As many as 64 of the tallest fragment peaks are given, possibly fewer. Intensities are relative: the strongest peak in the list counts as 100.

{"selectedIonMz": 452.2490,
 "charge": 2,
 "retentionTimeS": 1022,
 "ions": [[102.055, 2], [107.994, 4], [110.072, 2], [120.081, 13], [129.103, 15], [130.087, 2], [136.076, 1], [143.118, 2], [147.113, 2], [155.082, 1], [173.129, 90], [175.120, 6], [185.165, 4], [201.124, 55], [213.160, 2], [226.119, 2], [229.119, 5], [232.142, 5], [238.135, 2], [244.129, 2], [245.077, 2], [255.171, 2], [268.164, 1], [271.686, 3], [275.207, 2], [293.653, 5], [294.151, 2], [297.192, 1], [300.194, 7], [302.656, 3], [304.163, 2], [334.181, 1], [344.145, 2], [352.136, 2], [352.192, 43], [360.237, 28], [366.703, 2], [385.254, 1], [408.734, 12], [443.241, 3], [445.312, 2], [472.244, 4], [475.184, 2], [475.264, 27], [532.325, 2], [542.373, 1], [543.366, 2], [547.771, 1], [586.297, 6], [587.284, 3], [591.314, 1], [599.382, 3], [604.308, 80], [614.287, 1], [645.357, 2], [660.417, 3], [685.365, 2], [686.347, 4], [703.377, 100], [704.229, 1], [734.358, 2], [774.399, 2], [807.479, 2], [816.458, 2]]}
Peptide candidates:
1. SLVEDKGR (almost certain)
Chemical formula: C37H66N12O14; Calculated monoisotopic mass: 902.4821 Da; Error: +1.4 ppm; Intensity explained: 85%; Cleavages seen: 7 of 7; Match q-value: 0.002; Observed mass: 902.483 Da; Stretches of unproven order: none
Peak identities:
102.055  imm E
173.129  a2
175.120  y1
185.165  int LV-CO
201.124  b2
213.160  int LV
229.119  int VE
232.142  y2
238.135  y4++
244.129  int DK
245.077  int ED
293.653  y5-H2O++
300.194  b3
302.656  y5++
344.145  int VED
352.192  y6++
360.237  y3
408.734  y7++
443.241  p-H2O++
472.244  int VEDK
475.264  y4
586.297  y5-H2O
587.284  y5-NH3
604.308  y5
685.365  y6-H2O
686.347  y6-NH3
703.377  y6
816.458  y7

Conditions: The analysed material came from Desulfofundulus sp. TPOSR. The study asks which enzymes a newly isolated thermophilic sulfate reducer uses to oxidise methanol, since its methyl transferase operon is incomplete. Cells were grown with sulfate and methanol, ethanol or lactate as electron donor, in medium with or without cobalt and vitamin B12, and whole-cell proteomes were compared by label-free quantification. The sample: strain: TPOSR (DSM 110707); genome: GCF_011393055.1; material: cells; treatment: methanol (20 mM) as electron donor; time: mid-exponential phase. Cleavage enzyme: trypsin. Recorded with HCD fragmentation (instrument: Orbitrap Exploris 480).